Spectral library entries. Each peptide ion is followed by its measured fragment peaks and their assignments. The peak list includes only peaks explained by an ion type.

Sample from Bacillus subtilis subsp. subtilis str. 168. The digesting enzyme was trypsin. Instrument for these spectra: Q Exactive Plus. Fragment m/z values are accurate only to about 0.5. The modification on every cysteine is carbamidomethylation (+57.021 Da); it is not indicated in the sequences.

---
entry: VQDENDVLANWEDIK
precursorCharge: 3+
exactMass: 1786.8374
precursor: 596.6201
mzs: [472.3,492.8,494.8,642.9,690.4,701.5,800.2,804.4,875.5,913.3,988.5]
intensities: [27,27,45,22,36,48,100,93,69,36,43]
label: ["b4","b9(2+)","y8(2+)","b11(2+)","y5","b6","b7","y6","y7","b8","y8"]
Confidence: 99%

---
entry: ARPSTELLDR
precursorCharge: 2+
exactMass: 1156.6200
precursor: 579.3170
mzs: [175.1,211.2,228.2,273.1,290.3,395.4,403.2,513.5,516.4,535.1,614.4,627.5,642.4,643.5,645.5,727.4,746.6,747.5,755.4,833.5,834.6,840.5,868.5,930.6,931.7,983.7,984.7]
intensities: [23,28,17,5,3,4,5,11,37,10,6,3,38,11,3,3,13,2,15,13,3,7,17,100,31,74,33]
label: ["y1","b2-17","b2","y2-17","y2","b4-17","y3","b5","y4","y9-18(2+)","a6","y5-18","b6","b6 13C","y5","a7","y6","y6 13C","b7","y7","y7 13C","a8","b8","y8","y8 13C","b9","b9 13C"]
Confidence: 99%

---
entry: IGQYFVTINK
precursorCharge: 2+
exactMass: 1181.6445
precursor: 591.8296
mzs: [243.1,261.2,299.3,374.4,445.3,446.2,462.3,475.3,506.9,609.2,691.4,708.2,721.4,722.6,781.5,791.4,809.2,867.6,884.4,885.5,904.5,922.4,995.6,1012.5,1052.4,1069.4,1070.5]
intensities: [7,27,19,21,35,13,25,100,27,13,29,44,78,21,5,11,7,5,98,24,14,11,4,6,6,32,11]
label: ["y2-18","y2","b3","y3","b4-17","b4-17 13C","b4","y4","y8(2+)","b5","b6-17","b6","y6","y6 13C","a7","b7-18","b7","y7-17","y7","y7 13C","b8-18","b8","y8-17","y8","y9-17","y9","y9 13C"]
Confidence: 99%